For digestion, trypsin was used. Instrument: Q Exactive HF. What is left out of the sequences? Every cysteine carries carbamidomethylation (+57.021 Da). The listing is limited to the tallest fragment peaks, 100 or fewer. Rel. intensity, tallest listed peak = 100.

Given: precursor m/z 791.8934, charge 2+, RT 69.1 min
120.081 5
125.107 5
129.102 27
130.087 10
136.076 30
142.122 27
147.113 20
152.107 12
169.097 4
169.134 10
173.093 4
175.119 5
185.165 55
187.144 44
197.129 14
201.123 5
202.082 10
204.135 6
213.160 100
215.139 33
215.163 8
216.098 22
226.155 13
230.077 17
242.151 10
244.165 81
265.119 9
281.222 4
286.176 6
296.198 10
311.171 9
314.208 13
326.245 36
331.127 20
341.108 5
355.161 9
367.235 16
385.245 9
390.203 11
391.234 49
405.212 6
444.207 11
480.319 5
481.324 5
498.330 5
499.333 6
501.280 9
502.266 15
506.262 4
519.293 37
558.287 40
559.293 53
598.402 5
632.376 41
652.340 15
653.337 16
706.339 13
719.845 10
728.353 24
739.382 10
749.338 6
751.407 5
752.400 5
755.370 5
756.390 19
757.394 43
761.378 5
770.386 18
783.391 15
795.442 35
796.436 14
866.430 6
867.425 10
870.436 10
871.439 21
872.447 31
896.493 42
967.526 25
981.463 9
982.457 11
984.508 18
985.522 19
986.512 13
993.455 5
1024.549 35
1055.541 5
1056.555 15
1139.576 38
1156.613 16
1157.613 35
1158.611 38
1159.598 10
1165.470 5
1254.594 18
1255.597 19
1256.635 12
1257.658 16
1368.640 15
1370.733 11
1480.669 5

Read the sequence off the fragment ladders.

For the precursor at m/z 791.8934 in charge state 2+, the neutral mass is 1581.772 Da.

y-ion ladder, read starting at the C-terminus, from H2O plus a proton (19.018):
y1 147.113: +128.095 = K
y2 244.165: +97.052 = P
y3 391.234: +147.069 = F
y4 519.293: +128.059 = Q
y5 632.376: +113.083 = L/I
y6 795.442: +163.066 = Y
y7 896.493: +101.051 = T
y8 967.526: +71.033 = A
y9 1024.549: +57.023 = G
y10 1139.576: +115.027 = perhaps D
y11 1254.594: +115.018 = D
y12 1368.640: +114.046 = N
Gap from the last y ion to MH+: 214.14 = possibly L/I + T (order not shown)

We read the b series from the N-terminus, starting from a proton (1.007):
b2 215.139: +214.132 = possibly L/I + T (order not shown)
b4 444.207: +229.068 = possibly D + N (order not shown)

Together the steps give {214.132}ND{115.027}GATYLQFPK, with each open stretch written as its mass. Leu and Ile weigh the same, so both are written L.

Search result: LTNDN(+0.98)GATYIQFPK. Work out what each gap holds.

214.132: LT, 214.132 by calculation
115.027: N(+0.98), 115.027 by calculation
Peptide mass: 1581.767 Da (calculated).

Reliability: 0.99
Marked peaks:
120.081: F immonium
129.102: y1-H2O
130.087: y1-NH3
136.076: Y immonium
147.113: y1
187.144: a2
197.129: b2-H2O
215.139: b2
226.155: y2-H2O
244.165: y2
311.171: b3-H2O
331.127: int TND
391.234: y3
405.212: int YIQ
444.207: b4
501.280: y4-H2O
502.266: y4-NH3
506.262: int TYIQ
519.293: y4
632.376: y5
795.442: y6
896.493: y7
967.526: y8
1024.549: y9
1139.576: y10
1254.594: y11
1255.597: y11 13C
1368.640: y12